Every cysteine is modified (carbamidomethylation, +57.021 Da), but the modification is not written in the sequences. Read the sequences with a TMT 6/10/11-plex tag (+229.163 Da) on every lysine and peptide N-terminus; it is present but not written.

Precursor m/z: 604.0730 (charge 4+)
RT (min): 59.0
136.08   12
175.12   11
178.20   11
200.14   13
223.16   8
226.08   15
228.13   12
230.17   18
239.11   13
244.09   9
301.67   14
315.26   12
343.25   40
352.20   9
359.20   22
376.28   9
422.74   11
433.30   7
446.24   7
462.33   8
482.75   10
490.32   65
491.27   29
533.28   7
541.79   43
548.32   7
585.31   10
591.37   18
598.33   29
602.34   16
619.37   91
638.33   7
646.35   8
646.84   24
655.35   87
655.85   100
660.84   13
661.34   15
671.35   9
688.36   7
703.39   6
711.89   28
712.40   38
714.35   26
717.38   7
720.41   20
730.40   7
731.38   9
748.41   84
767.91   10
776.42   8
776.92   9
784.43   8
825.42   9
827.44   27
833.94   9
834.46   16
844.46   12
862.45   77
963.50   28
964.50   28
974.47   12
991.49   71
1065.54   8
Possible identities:
1. LFEENEINLTHIESRPSR (prob. 0.99)
Molecular formula: C102[13C]4H170N29[15N]O34
Explained intensity: 90%
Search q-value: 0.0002
From protein: Phenylalanine-4-hydroxylase (Pah, P16331)
Observed mass: 2412.263 Da
Order not fixed by the main ion series: S14-R15, P16-S17
Identified fragments:
136.08   12 [unassigned]
175.12   11 [y1+]
178.20   11 [unassigned]
200.14   13 [int IN-CO]
223.16   8 [unassigned]
226.08   15 [int EN-H2O]
228.13   12 [int IN]
230.17   18 [cleaved tag]
239.11   13 [int TH]
244.09   9 [int EN]
301.67   14 [y5++]
315.26   12 [a1+]
343.25   40 [b1+]
352.20   9 [int LTH]
359.20   22 [y3+]
376.28   9 [unassigned]
422.74   11 [y7++]
433.30   7 [unassigned]
446.24   7 [unassigned]
462.33   8 [a2+]
482.75   10 [y8-NH3++]
490.32   65 [b2+]
491.27   29 [y8++]
533.28   7 [y9-NH3++]
541.79   43 [y9++]
548.32   7 [unassigned]
585.31   10 [y5-NH3+]
591.37   18 [a3+]
598.33   29 [y10++]
602.34   16 [y5+]
619.37   91 [b3+]
638.33   7 [unassigned]
646.35   8 [y11-H2O++]
646.84   24 [y11-NH3++]
655.35   87 [y11++]
655.85   100 [y11++ M+1]
660.84   13 [unassigned]
661.34   15 [unassigned]
671.35   9 [unassigned]
688.36   7 [unassigned]
703.39   6 [y12-NH3++]
711.89   28 [y12++]
712.40   38 [y12++ M+1]
714.35   26 [y6-NH3+]
717.38   7 [unassigned]
720.41   20 [a4+]
730.40   7 [b4-H2O+]
731.38   9 [y6+]
748.41   84 [b4+]
767.91   10 [y13-NH3++]
776.42   8 [y13++]
776.92   9 [y13++ M+1]
784.43   8 [unassigned]
825.42   9 [unassigned]
827.44   27 [y7-NH3+]
833.94   9 [unassigned]
834.46   16 [a5+]
844.46   12 [y7+]
862.45   77 [b5+]
963.50   28 [a6+]
964.50   28 [y8-NH3+]
974.47   12 [b6-NH3+]
991.49   71 [b6+]
1065.54   8 [y9-NH3+]

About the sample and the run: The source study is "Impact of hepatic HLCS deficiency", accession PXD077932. Sample from Mus musculus. Sample details: run type: fraction series; material: liver; genotype: Hlcs floxed; time: 24 h fasted; tmt mix: eGFP-injected control and iCre-injected Hlcs liver knockout; fraction: 13. For digestion, trypsin was used. The spectra come from Orbitrap Fusion Lumos, and fragmentation was by HCD.